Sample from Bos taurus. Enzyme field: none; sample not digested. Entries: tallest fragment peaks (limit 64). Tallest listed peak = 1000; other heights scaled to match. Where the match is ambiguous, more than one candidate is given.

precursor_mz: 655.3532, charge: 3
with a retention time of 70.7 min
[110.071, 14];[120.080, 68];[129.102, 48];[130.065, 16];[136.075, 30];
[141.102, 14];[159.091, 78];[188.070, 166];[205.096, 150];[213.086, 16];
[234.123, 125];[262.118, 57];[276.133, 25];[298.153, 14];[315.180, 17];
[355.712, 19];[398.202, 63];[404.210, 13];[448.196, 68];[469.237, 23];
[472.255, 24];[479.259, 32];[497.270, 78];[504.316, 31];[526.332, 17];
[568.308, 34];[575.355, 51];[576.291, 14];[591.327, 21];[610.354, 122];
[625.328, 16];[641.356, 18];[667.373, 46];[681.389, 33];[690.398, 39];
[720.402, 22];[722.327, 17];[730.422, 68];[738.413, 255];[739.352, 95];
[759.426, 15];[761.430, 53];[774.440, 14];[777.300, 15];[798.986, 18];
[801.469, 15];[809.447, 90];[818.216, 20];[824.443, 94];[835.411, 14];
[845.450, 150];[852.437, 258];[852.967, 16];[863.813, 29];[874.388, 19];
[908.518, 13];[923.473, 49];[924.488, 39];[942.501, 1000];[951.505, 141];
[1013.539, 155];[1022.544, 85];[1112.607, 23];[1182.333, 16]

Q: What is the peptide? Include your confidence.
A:
1. NFWKYLVAPDGKVIGAW - very strong

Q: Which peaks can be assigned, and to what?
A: {"205.096": "y1", "276.133": "y2", "730.422": "y7", "845.450": "y8", "942.501": "y9", "1013.539": "y10", "1112.607": "y11", "262.118": "b2", "448.196": "b3", "576.291": "b4", "739.352": "b5", "852.437": "b6", "951.505": "b7", "1022.544": "b8", "924.488": "y9-H2O", "722.327": "b5-NH3", "835.411": "b6-NH3", "234.123": "a2", "824.443": "a6", "213.086": "int(PD)", "315.180": "int(WK)", "398.202": "int(PDGK)", "497.270": "int(PDGKV)", "504.316": "int(KYLV)", "591.327": "int(WKYL)", "610.354": "int(PDGKVI)", "120.080": "immonium F", "136.075": "immonium Y", "159.091": "immonium W"}

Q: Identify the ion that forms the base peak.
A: At m/z 942.501 the ion is y9, which denotes the last 9 residues (PDGKVIGAW), charge 1+.